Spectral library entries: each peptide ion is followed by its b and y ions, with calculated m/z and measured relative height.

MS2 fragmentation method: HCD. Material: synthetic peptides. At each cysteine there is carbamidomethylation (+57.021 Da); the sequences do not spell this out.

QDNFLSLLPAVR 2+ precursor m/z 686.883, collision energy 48
175.119: 1.000 (y1)
244.093: 0.330 (b2)
274.187: 0.110 (y2)
345.224: 0.070 (y3)
358.136: 0.190 (b3)
442.277: 0.700 (y4)
555.361: 0.220 (y5)
668.445: 0.130 (y6)
755.477: 0.400 (y7)
868.561: 0.150 (y8)
1015.630: 0.030 (y9)
1129.673: 0.020 (y10)

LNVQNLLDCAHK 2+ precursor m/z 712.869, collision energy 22
147.113: 0.150 (y1)
228.134: 0.640 (b2)
284.172: 0.120 (y2)
327.203: 0.320 (b3)
355.209: 0.070 (y3)
455.261: 0.230 (b4)
515.240: 0.390 (y4)
549.772: 0.250 (y9^2+)
569.304: 0.130 (b5)
599.306: 1.000 (y10^2+)
630.266: 0.440 (y5)
639.817: 0.110 (b11^2+)
656.327: 0.390 (y11^2+)
682.388: 0.260 (b6)
743.350: 0.580 (y6)
795.472: 0.130 (b7)
856.435: 0.220 (y7)
910.499: 0.250 (b8)
970.477: 0.730 (y8)
1098.536: 0.480 (y9)
1141.567: 0.030 (b10)
1197.604: 0.200 (y10)
1278.626: 0.190 (b11)

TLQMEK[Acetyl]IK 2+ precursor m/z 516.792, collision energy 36
147.113: 0.310 (y1)
215.139: 0.540 (b2)
260.197: 0.380 (y2)
343.198: 0.120 (b3)
345.696: 0.020 (y5^2+)
409.726: 0.020 (y6^2+)
430.302: 0.640 (y3)
474.238: 0.010 (b4)
559.345: 0.600 (y4)
690.385: 1.000 (y5)
818.444: 0.750 (y6)
931.528: 0.050 (y7)

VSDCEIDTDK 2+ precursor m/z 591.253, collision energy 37
147.113: 0.250 (y1)
187.108: 0.360 (b2)
262.140: 0.330 (y2)
302.135: 0.060 (b3)
363.187: 0.800 (y3)
440.689: 0.110 (y7^2+)
478.214: 1.000 (y4)
591.298: 0.670 (y5)
720.341: 0.420 (y6)
880.372: 0.580 (y7)
995.399: 0.490 (y8)
1082.431: 0.810 (y9)

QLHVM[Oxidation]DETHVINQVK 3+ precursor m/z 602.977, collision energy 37
147.113: 0.770 (y1)
242.150: 0.330 (b2)
246.181: 0.340 (y2)
301.187: 0.040 (y5^2+)
374.240: 0.130 (y3)
379.209: 0.440 (b3)
419.251: 0.420 (y7^2+)
435.195: 0.040 (b7^2+)
469.775: 0.170 (y8^2+)
478.277: 0.040 (b4)
488.283: 0.460 (y4)
534.296: 0.050 (y9^2+)
554.248: 0.240 (b9^2+)
591.809: 0.110 (y10^2+)
601.367: 1.000 (y5)
603.782: 0.120 (b10^2+)
660.324: 0.100 (b11^2+)
700.435: 0.820 (y6)
714.861: 0.120 (y12^2+)
717.346: 0.120 (b12^2+)
740.340: 0.060 (b6)
783.391: 0.320 (y13^2+)
837.494: 0.210 (y7)
938.542: 0.060 (y8)
970.430: 0.050 (b8)
1182.611: 0.040 (y10)

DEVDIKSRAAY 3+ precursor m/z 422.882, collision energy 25
182.081: 0.080 (y1)
245.077: 0.270 (b2)
253.118: 0.010 (y2)
344.145: 0.030 (b3)
348.195: 0.090 (y6^2+)
404.737: 0.520 (y7^2+)
459.172: 0.030 (b4)
462.251: 0.420 (y8^2+)
480.257: 0.010 (y4)
511.785: 1.000 (y9^2+)
567.289: 0.280 (y5)
576.306: 0.110 (y10^2+)
695.383: 0.120 (y6)
808.468: 0.030 (y7)
923.495: 0.010 (y8)

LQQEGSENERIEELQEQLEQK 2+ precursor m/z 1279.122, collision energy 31
147.113: 0.167 (y1)
242.150: 0.833 (b2)
275.171: 1.000 (y2)
370.208: 0.296 (b3)
404.214: 0.722 (y3)
499.251: 0.352 (b4)
517.298: 0.852 (y4)
556.273: 0.074 (b5)
645.357: 0.611 (y5)
771.855: 0.167 (b13^2+)
772.347: 0.185 (b7)
774.399: 0.556 (y6)
828.397: 0.111 (b14^2+)
892.427: 0.296 (b15^2+)
893.453: 0.148 (y14^2+)
902.458: 0.333 (y7)
956.948: 0.278 (b16^2+)
1015.542: 0.333 (y8)
1020.977: 0.185 (b17^2+)
1030.000: 0.444 (y17^2+)
1077.519: 0.222 (b18^2+)
1094.522: 0.204 (y18^2+)
1144.584: 0.315 (y9)
1158.551: 0.519 (y19^2+)
1171.534: 0.278 (b10)
1206.070: 0.130 (b20^2+)
1273.627: 0.167 (y10)
1284.618: 0.222 (b11)
1386.711: 0.148 (y11)
1413.661: 0.519 (b12)
1542.703: 0.759 (b13)
1655.787: 0.556 (b14)
1783.846: 0.352 (b15)
1785.898: 0.167 (y14)
1912.888: 0.389 (b16)

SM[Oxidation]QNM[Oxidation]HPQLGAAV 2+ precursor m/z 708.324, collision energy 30
118.086: 0.190 (y1)
189.123: 0.620 (y2)
235.075: 0.030 (b2)
260.160: 0.070 (y3)
317.182: 0.090 (y4)
363.133: 0.080 (b3)
429.665: 0.050 (b7^2+)
430.266: 0.100 (y5)
493.695: 0.390 (b8^2+)
550.237: 0.330 (b9^2+)
578.747: 0.780 (b10^2+)
614.266: 1.000 (b11^2+)
649.784: 0.240 (b12^2+)
655.377: 0.200 (y7)
761.271: 0.270 (b6)
792.436: 0.060 (y8)
858.323: 0.050 (b7)
939.472: 0.050 (y9)
986.382: 0.190 (b8)
1053.515: 0.080 (y10)
1099.466: 0.250 (b9)
1156.487: 0.160 (b10)
1227.525: 0.220 (b11)
1298.562: 0.050 (b12)

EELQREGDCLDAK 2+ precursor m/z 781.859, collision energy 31
147.113: 0.294 (y1)
218.150: 1.000 (y2)
259.092: 0.147 (b2)
333.177: 0.265 (y3)
446.261: 0.059 (y4)
559.233: 0.029 (b9^2+)
596.275: 0.029 (y10^2+)
606.292: 0.323 (y5)
652.817: 0.206 (y11^2+)
656.336: 0.088 (b5)
673.288: 0.059 (b11^2+)
717.338: 0.118 (y12^2+)
778.340: 0.088 (y7)
785.379: 0.088 (b6)
842.400: 0.029 (b7)
907.383: 0.059 (y8)
957.427: 0.529 (b8)
1063.484: 0.059 (y9)
1117.458: 0.118 (b9)
1191.542: 0.029 (y10)
1230.542: 0.118 (b10)
1345.569: 0.735 (b11)
1416.606: 0.118 (b12)

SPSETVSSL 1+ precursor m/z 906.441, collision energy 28
185.092: 0.200 (b2)
219.134: 0.043 (y2)
272.124: 0.086 (b3)
306.166: 0.114 (y3)
401.167: 0.471 (b4)
405.234: 0.029 (y4)
502.214: 0.914 (b5)
506.282: 0.114 (y5)
601.283: 1.000 (b6)
635.325: 0.029 (y6)
688.315: 0.414 (b7)
775.347: 0.129 (b8)
819.409: 0.086 (y8)